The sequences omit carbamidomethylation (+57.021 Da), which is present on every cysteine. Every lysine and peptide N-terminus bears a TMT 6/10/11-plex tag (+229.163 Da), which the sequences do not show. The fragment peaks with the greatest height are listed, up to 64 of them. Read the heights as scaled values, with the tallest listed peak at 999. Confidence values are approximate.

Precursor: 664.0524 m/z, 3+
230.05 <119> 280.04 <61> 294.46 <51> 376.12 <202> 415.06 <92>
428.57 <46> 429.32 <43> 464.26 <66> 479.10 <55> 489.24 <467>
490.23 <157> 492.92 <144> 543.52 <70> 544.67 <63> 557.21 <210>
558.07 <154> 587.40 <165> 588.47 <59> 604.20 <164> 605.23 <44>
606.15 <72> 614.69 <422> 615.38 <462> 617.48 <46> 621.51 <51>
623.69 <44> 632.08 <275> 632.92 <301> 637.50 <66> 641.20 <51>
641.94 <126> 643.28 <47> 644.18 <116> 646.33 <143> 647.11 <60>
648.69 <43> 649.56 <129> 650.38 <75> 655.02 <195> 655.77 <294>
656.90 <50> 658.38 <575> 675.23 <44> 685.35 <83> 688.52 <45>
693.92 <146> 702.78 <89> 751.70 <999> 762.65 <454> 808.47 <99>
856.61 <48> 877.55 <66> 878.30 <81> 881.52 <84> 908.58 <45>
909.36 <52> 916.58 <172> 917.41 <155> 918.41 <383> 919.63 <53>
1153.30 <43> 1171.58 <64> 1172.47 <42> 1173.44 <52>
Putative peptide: KPTAQEDSADLK (0.99)
PTMs: only the fixed ones
Elemental formula: C78[13C]12H151N18[15N]3O28
Error: +0.1 ppm
Intensity explained: 44%
Bond coverage: 9 of 11
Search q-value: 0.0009
From protein: Microtubule cross-linking factor 2 (Mtcl2, E1U8D0)
Protein's organism: Mus musculus
Measured neutral mass: 1989.135 Da
Residues the ladder does not order: P2-A4
Peaks accounted for: y(1) +K at 376.12, y(2) +L at 489.24, y(3) +D at 604.20, y(4) +A at 675.23, y(5) +S at 762.65, y(6) +D at 877.55, y(11)++ at 702.78, b(1) +K at 587.40, b(4) +PTA at 856.61, b(5)++ +Q at 492.92, b(6)++ +E at 557.21, b(7)++ +D at 614.69, b(9)++ +SA at 693.92, b(10)++ +D at 751.70, b(8)-H2O++ at 649.56, b(9)-NH3++ or b(9)-H2O++ at 685.35, y(2) iso1 at 490.23, b(1) iso1 at 588.47, y(3) iso1 at 605.23

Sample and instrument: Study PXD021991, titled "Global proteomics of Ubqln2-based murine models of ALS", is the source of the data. The study covers Homo sapiens and Mus musculus. The study asks how loss or mutation of the proteasome shuttle UBQLN2, linked to familial ALS/FTD, changes the proteome of mouse neural tissue. This dataset is one TMT10-plex of hippocampus from Ubqln2 knockout and wild-type littermate male mice. It was split into 12 high-pH reversed-phase fractions, each analysed by SPS-MS3. The sample was digested using trypsin. Fragmentation mode: CID. Fragment m/z values are accurate only to about 0.5.